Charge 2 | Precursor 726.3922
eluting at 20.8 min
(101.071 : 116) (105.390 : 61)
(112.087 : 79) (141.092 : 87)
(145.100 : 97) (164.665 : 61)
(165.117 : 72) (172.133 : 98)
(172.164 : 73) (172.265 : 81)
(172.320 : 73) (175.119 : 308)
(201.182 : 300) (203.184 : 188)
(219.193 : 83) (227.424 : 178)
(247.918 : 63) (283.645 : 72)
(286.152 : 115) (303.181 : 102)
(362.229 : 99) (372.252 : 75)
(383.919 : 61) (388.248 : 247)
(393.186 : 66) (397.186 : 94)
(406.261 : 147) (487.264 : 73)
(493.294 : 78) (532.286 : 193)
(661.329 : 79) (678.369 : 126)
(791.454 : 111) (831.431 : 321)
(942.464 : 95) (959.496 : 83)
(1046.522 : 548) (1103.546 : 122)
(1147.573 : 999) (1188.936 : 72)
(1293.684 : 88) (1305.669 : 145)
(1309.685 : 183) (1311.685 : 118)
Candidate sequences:
- [+304.2054]-TSQGLETQQR	almost certain, 99%
PTMs: an iTRAQ 8-plex tag on the N-terminus; Molecular formula: C52[13C]7H102N19[15N]O22; Mass error: +1.1 ppm; Intensity explained: 38%; Cleavages seen: 8 of 9; Order taken from the database: T7-Q8
Fragment ions: y1 +R = 175.119, y2 +Q = 303.181, y4 +TQ = 532.286, y5 +E = 661.329, y7 +GL = 831.431, y8 +Q = 959.496, y9 +S = 1046.522, b1 +[+304.2054]-T = 406.261, b2 +S = 493.294, b4 +QG = 678.369, b5 +L = 791.454, y2-17 = 286.152, y8-17 = 942.464, Q immonium = 101.071, R-17 immonium = 112.087

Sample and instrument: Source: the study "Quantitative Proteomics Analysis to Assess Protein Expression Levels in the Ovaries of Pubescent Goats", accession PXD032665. The sample material stems from Capra hircus. Digestion enzyme: trypsin. The instrument in this experiment was Q Exactive HF.